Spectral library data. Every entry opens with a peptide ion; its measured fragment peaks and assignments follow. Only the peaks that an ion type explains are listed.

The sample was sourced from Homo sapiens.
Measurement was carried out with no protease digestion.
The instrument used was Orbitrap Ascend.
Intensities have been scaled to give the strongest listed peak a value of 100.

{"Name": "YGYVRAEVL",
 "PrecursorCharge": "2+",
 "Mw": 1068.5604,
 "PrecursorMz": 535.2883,
 "mz": [132.102,136.076,193.098,201.124,221.093,229.118,231.170,384.155,587.351,639.326,686.421,811.409,839.404,849.484,906.505,910.480,938.473],
 "I": [7,100,6,9,10,6,8,5,13,4,26,6,91,38,66,19,50],
 "ann": ["y1+","immonium Y","a2+","EV-CO internal","b2+","EV internal","y2+","b3+","y5+","b5+","y6+","a7+","b7+","y7+","y8+","a8+","b8+"]}
Est. probability: 99%

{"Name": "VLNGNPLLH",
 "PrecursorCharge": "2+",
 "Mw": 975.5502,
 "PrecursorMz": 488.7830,
 "mz": [110.071,156.077,183.149,185.165,211.144,213.160,228.134,269.161,286.115,324.228,327.203,439.249,479.298,593.342,650.363,747.379,764.406,860.467,877.493],
 "I": [3,15,4,60,3,13,4,12,4,5,4,3,31,3,21,16,100,5,17],
 "ann": ["immonium H","y1+","PL-CO internal","a2+","PL internal","b2+","LN internal","y2+","NGN internal","PLL internal","b3+","y8++","y4+","y5+","y6+","y7-NH3+","y7+","y8-NH3+","y8+"]}
Est. probability: 99%

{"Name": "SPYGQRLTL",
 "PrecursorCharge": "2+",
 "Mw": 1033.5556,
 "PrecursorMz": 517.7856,
 "mz": [132.102,136.076,157.097,185.092,215.139,233.150,330.146,345.172,348.155,401.713,405.178,502.338,630.395,687.415,774.429,802.422,850.479,903.469,947.532],
 "I": [5,27,28,10,2,7,5,3,5,2,2,5,7,70,5,3,100,16,65],
 "ann": ["y1+","immonium Y","a2+","b2+","y2-H2O+","y2+","b3-H2O+","b6++","b3+","b7++","b4+","y4+","y5+","y6+","a7+","b7+","y7+","b8+","y8+"]}
Est. probability: 99%

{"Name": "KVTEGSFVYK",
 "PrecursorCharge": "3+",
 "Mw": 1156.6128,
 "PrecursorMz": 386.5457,
 "mz": [120.081,129.102,130.087,136.076,147.080,147.113,219.150,247.146,292.166,293.150,310.177,329.219,366.188,366.679,409.244,458.262,515.281,556.313,584.305,602.316,749.380],
 "I": [87,45,20,100,5,14,20,6,10,5,58,7,8,6,34,6,10,20,12,10,73],
 "ann": ["immonium F","y1-H2O+","y1-NH3+","immonium Y","y2-NH3++","y1+","FV-CO internal","FV internal","y2-H2O+","y2-NH3+","y2+","b3+","b7-H2O++","b7-NH3++","y3+","b4+","b5+","y4+","b6-H2O+","b6+","b7+"]}
Est. probability: 99%